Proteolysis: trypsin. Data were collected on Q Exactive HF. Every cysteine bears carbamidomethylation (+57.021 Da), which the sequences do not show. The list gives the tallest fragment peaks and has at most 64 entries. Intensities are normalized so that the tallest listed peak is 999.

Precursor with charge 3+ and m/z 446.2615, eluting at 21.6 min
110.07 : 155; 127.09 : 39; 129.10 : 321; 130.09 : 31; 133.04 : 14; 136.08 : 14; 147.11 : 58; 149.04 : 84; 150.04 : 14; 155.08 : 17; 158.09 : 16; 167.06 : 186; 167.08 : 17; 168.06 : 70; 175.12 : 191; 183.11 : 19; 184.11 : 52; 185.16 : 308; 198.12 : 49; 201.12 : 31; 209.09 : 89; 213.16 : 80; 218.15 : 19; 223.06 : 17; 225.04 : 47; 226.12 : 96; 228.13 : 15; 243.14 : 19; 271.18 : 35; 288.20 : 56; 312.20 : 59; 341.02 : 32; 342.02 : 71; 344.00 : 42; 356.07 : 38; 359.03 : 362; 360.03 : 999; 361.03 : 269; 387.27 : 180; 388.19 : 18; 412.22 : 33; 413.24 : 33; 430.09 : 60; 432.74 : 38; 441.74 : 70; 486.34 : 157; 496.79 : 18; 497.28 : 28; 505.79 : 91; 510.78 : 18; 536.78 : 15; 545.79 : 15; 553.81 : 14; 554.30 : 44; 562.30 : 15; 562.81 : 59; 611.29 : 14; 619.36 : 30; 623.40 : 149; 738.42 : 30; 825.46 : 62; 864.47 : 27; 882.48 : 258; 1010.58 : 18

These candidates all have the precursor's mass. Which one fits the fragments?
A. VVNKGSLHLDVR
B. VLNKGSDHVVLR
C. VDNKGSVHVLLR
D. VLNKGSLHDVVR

The answer is VLNKGSDHVVLR, option B. Matched b and y ions stand at 2 for A, 16 for B, 3 for C and 11 for D.

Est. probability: 99%
Labelled peaks: a2 at 185.16; y8 at 882.48; y1 at 175.12; y3 at 387.27; y4 at 486.34; immonium H at 110.07; y5 at 623.40; y9++ at 505.79; b2 at 213.16; y8++ at 441.74; y7 at 825.46; y5++ at 312.20; y10++ at 562.81; y2 at 288.20; y10-NH3++ at 554.30; y8-H2O++ at 432.74; y2-NH3 at 271.18; y7++ at 413.24; y6 at 738.42; y11++ at 619.36; y9-NH3++ at 497.28; y8-H2O at 864.47; y9-H2O++ at 496.79; y9 at 1010.58; y1-NH3 at 158.09; y10-H2O++ at 553.81